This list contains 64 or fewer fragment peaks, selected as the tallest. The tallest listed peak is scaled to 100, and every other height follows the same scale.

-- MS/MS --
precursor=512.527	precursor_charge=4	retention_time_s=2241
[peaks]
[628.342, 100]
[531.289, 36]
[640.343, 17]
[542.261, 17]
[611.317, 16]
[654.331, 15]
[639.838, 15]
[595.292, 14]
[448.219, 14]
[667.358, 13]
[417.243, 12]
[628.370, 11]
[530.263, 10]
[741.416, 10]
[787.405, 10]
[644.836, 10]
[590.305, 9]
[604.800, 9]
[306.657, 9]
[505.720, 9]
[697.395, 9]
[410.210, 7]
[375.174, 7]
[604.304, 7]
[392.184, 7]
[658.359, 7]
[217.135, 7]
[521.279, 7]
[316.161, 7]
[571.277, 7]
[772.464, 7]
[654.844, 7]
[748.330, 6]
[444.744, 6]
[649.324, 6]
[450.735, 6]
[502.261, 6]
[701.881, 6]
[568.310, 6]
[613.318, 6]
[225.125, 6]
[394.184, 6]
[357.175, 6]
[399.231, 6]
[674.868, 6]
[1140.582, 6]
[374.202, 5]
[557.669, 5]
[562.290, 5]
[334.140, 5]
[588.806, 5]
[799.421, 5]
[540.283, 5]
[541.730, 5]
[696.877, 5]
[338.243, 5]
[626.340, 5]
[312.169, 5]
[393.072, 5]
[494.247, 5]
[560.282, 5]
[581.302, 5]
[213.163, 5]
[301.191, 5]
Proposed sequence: KYEVEKPFEGVLPNLER
Certainty: strong, 90%
Other candidates: -
Modifications: none; Chemical formula: C94H147N23O28; Calculated mass: 2046.0786 Da; Share of listed intensity explained: 46%; Bonds covered: 7 of 16; Protein match: UvrABC system protein A (uvrA, A0A0H3CB72); Precursor neutral mass: 2046.079 Da
Fragment assignments:
- 316.161: b5-18(2+)
- 334.140: internal FEG
- 357.175: internal NLE
- 392.184: internal YEV
- 399.231: y3-18
- 417.243: y3
- 502.261: b4-18
- 530.263: internal PFEGV
- 531.289: y4
- 595.292: b10-18(2+)
- 604.304: b10(2+)
- 604.800: b10(2+) 13C
- 611.317: y5-17
- 628.342: y5
- 640.343: y16(3+)
- 644.836: b11-18(2+)
- 649.324: b5
- 741.416: y6

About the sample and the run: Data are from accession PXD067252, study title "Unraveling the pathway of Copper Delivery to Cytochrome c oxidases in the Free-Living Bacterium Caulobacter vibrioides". The sample analysed here came from Caulobacter vibrioides NA1000. Conditions of this sample: strain: NA1000; material: whole cells. For digestion, trypsin was used. The instrument was timsTOF Pro.